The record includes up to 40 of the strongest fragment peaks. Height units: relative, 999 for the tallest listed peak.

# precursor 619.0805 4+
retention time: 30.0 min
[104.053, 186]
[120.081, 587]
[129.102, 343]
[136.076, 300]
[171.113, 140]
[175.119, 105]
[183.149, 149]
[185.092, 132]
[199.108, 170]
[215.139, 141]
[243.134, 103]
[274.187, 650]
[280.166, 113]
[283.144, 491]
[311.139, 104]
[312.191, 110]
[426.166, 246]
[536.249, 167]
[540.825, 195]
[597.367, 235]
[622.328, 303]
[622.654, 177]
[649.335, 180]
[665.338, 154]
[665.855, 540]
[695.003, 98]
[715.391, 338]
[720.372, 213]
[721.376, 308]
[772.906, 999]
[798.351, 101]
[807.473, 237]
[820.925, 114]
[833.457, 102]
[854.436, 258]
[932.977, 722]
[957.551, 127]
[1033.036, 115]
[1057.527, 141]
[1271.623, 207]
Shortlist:
- TPIPSLPGAHQRENAALALETMR	90%
PTMs: none
Elemental formula: C106H177N33O33S
Theoretical neutral mass: 2472.2907 Da
Precursor error: +0.9 ppm
From protein: Dihydrofolate synthase/folylpolyglutamate synthase (Amuc_0918, B2UQL5)
Taxon: Akkermansia muciniphila
Order not shown by the fragments: T1-P2, S5-L6, P7-A16, E20-M22
Marked peaks: 104.053 (imm(M)), 171.113 (a2), 175.119 (y1), 199.108 (b2), 312.191 (b3), 536.249 (y4), 649.335 (y5), 720.372 (y6), 721.376 (y20+++), 820.925 (b16++), 833.457 (y7), 932.977 (y17++), 1033.036 (y19++)

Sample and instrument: Material from Akkermansia muciniphila ATCC BAA-835 was analysed. Sample conditions: strain: MucT (ATCC BAA-835); material: cells; medium: basal medium; treatment: vehicle control; time: 12 h. Digestion protease: trypsin. Precursors were fragmented using HCD; instrument: Orbitrap Exploris 480.